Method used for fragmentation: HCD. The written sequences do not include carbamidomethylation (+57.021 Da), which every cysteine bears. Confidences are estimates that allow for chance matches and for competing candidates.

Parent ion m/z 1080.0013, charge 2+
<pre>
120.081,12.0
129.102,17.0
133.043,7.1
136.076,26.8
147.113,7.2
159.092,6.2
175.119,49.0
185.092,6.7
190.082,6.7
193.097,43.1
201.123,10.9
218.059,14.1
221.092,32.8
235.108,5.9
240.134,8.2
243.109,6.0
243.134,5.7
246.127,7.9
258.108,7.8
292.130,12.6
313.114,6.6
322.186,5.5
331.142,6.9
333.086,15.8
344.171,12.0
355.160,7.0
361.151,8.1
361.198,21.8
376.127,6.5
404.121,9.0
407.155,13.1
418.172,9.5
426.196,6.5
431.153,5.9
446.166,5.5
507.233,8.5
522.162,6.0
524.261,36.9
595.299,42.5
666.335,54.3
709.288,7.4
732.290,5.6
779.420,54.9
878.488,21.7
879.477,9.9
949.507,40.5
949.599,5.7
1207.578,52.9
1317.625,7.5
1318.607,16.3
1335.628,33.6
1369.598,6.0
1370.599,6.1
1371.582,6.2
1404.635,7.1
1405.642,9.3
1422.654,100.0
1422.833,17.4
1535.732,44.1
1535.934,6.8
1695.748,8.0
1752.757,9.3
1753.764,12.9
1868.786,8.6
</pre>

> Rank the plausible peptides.
GYADGCLSQEEAVLAAYWR 0.99

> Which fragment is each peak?
ion	m/z
Imm-C(cam)	133.043
Imm-Y	136.076
Imm-W	159.092
y1	175.119
a2	193.097
internal LS	201.123
internal GC	218.059
b2	221.092
internal YA	235.108
internal QE	258.108
b3	292.130
internal GCL	331.142
internal DGC	333.086
y2-NH3	344.171
internal CLS	361.151
y2	361.198
internal ADGC	404.121
b4	407.155
internal GCLS	418.172
b5-H2O	446.166
y3-NH3	507.233
y3	524.261
y4	595.299
y5	666.335
y6	779.420
y7	878.488